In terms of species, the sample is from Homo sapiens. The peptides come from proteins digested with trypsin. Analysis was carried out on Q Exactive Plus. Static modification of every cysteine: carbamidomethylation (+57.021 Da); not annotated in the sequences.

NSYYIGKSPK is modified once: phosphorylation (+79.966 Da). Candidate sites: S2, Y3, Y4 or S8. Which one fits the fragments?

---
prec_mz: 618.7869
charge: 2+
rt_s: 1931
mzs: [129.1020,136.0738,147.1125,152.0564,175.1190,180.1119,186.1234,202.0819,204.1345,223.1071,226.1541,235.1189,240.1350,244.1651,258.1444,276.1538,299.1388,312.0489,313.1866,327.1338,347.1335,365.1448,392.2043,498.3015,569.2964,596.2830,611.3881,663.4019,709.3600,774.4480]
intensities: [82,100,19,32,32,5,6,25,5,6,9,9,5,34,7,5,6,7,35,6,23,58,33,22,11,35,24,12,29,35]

Site assignment: S8 (NSYYIGKS(ph)PK). A fit to y5+ at 596.2830 and y6+ at 709.3600 is obtained with S8 and not with Y4. There is a fit between b3+ at 365.1448, y5+ at 596.2830 and y6+ at 709.3600 and S8, and none between b3+ at 365.1448, y5+ at 596.2830 and y6+ at 709.3600 and Y3. S8 fits b3+ at 365.1448, y5+ at 596.2830 and y6+ at 709.3600; the alternative, S2, fails to.

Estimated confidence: firm
Annotated peaks:
y1-H2O+	129.1020
Y immonium	136.0738
y1+	147.1125
int. GK	186.1234
b2+	202.0819
y2-H2O+	226.1541
y2+	244.1651
int. YY-CO	299.1388
y3-H3PO4+	313.1866
int. YY	327.1338
b3-H2O+	347.1335
b3+	365.1448
y5-H3PO4+	498.3015
y5+	596.2830
y6-H3PO4+	611.3881
y6+	709.3600
y7-H3PO4+	774.4480